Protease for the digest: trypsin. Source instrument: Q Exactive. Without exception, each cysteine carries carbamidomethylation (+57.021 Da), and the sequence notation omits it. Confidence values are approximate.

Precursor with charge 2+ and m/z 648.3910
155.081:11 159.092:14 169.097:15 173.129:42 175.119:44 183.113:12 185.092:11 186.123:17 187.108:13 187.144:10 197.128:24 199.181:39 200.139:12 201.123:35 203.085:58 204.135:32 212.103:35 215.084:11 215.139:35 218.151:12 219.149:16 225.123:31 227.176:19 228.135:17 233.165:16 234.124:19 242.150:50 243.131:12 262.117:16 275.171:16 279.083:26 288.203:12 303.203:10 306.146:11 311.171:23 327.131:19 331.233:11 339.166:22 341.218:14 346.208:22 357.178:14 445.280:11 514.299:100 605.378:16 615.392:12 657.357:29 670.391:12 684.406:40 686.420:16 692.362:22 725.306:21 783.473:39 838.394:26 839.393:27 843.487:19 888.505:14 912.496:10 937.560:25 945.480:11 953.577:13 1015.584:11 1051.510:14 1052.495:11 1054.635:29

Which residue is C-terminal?
Lysine, K.

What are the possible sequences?
1. LQTGIVGLPNVGK | confident, 99%

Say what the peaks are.
y2-H2O+ at 186.12; y2-NH3+ at 187.11; y2+ at 204.14; b2-NH3+ at 225.12; b2+ at 242.15; y3+ at 303.20; PNV internal at 311.17; y5+ at 514.30; y7+ at 684.41; y8+ at 783.47; y10+ at 953.58; y11+ at 1054.64